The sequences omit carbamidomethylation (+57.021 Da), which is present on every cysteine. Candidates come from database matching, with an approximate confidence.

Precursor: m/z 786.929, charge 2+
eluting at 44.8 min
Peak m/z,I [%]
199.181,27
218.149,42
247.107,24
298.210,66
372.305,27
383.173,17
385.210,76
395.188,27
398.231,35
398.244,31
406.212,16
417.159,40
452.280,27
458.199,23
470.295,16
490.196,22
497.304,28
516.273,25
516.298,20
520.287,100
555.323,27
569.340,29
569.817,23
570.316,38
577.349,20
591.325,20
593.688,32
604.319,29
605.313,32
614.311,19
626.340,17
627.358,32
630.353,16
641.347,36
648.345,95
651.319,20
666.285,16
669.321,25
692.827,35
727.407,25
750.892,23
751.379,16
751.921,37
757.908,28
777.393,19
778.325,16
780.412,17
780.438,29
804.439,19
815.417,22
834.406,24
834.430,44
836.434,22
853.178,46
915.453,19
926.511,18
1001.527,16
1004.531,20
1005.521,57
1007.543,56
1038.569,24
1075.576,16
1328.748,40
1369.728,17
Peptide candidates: {"AALLEAGLWGAPTFR": "98%"}
Formula: C74H113N19O19
Calculated mass: 1571.8460 Da
Matched intensity: 19%
Bonds covered: 7 of 14
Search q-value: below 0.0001
Fragment assignments: {"y4": 520.287, "y6": 648.345, "y7": 834.430, "b6": 569.340, "y5": 591.325, "y9": 1004.531, "b7": 626.340, "y3-NH3": 406.212, "y10": 1075.576}

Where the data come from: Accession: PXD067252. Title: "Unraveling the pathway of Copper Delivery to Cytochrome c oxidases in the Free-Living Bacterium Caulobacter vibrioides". Sample species: Caulobacter vibrioides NA1000. Recorded for this sample: strain: NA1000; material: whole cells. For digestion, trypsin was used. The instrument in this experiment was timsTOF Pro.